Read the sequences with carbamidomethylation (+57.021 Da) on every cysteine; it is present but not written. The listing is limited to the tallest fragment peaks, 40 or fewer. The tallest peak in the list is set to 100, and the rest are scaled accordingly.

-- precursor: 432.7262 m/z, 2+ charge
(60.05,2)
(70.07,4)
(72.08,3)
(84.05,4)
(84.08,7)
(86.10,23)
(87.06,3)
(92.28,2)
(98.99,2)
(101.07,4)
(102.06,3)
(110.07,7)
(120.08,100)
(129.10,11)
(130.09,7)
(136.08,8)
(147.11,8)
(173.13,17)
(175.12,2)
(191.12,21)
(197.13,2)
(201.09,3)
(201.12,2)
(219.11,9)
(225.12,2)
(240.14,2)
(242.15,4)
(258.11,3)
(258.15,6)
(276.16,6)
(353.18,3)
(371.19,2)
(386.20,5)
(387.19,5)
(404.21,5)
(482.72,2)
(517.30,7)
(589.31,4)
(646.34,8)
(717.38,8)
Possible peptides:
- FAEIQEK - 0.99
Calculated monoisotopic mass: 863.4389 Da
Matched intensity: 80%
Bond coverage: 6 of 6
Order not shown by the fragments: none
Fragment matches:
120.08	Imm-F
86.10	Imm-L/I
191.12	a2
129.10	y1-H2O
219.11	b2
147.11	y1
717.38	y6
646.34	y5
84.08	Imm-K-NH3
130.09	y1-NH3
517.30	y4
276.16	y2
258.15	y2-H2O
404.21	y3
387.19	y3-NH3
386.20	y3-H2O
101.07	Imm-Q
242.15	int IQ
84.05	Imm-E-H2O
258.11	int QE
102.06	Imm-E
353.18	int EIQ-H2O
201.09	int AE
371.19	int EIQ

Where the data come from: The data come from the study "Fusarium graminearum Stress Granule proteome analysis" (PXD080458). The specimen is from Fusarium graminearum. Recorded for this sample: extract: stress granule-enriched fraction. enzyme=trypsin. Instrument: Q Exactive.